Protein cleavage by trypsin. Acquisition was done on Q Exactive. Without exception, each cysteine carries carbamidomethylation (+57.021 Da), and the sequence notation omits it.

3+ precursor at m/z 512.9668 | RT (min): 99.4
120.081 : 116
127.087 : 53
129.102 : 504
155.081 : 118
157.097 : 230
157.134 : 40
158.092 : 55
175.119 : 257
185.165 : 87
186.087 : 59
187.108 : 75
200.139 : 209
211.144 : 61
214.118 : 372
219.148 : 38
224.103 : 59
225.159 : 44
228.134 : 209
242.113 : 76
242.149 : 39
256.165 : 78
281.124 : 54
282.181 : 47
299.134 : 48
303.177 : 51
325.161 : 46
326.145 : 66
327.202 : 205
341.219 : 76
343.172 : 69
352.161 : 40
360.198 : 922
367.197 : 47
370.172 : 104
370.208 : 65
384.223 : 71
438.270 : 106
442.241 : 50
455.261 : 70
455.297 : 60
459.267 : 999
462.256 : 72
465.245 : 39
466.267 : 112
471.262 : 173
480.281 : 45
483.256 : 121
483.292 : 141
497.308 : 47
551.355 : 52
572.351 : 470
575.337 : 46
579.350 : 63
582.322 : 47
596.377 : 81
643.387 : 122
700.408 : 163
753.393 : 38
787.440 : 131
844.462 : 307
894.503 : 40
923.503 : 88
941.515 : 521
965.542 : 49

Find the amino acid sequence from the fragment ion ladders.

The uncharged mass of the precursor at m/z 512.9668 (3+) is 1535.879 Da.

y ions read from the C-terminal end; the starting point is water plus a proton (19.018):
y1 175.119: +156.101 = R
y2 303.177: +128.058 = Q
y3 360.198: +57.021 = G
y4 459.267: +99.069 = V
y5 572.351: +113.084 = L/I
y6 643.387: +71.036 = A
y7 700.408: +57.021 = G
y8 787.440: +87.032 = S
y9 844.462: +57.022 = G
y10 941.515: +97.053 = P
Interval from the last y ion to the full peptide (MH+): 595.37 = a stretch that the mass alone does not identify

b ions read from the N-terminal end; the starting point is a proton (1.007):
b? 157.097: +156.090 = possibly R, or G + V
b? 256.165: +99.068 = V
b? 370.208: +114.043 = N
b? 483.292: +113.084 = L/I
b? 596.377: +113.085 = L/I
b? 894.503: +298.126 = a stretch that the mass alone does not identify
b? 965.542: +71.039 = A

Reading, N- to C-terminus: (156.090 Da)VNLLPGSGALVGQR (unresolved stretches are given as masses). L is written for L/I.

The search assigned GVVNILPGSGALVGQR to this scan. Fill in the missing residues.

156.090 = GV (calculated 156.090)
The whole peptide comes to 1535.878 Da, against 1535.879 measured.

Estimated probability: 0.99
Peak assignments:
int PG-CO: 127.087
a2: 129.102
int PG: 155.081
b2: 157.097
y1-NH3: 158.092
y1: 175.119
int GQ: 186.087
int NI-CO: 200.139
int LP: 211.144
int VN: 214.118
int PGS-H2O: 224.103
int NI: 228.134
int PGS: 242.113
int GAL: 242.149
b3: 256.165
int PGSG: 299.134
y2: 303.177
int VNI: 327.202
int NIL: 341.219
y3-NH3: 343.172
y3: 360.198
int PGSGA: 370.172
b4: 370.208
int NILP: 438.270
y4-NH3: 442.241
a5: 455.297
y4: 459.267
y10-H2O++: 462.256
b5-NH3: 466.267
y10++: 471.262
int PGSGAL: 483.256
b5: 483.292
y5: 572.351
y12-H2O++: 575.337
b6-NH3: 579.350
b6: 596.377
y6: 643.387
y7: 700.408
y8: 787.440
y9: 844.462
b10: 894.503
y10-H2O: 923.503
y10: 941.515
b11: 965.542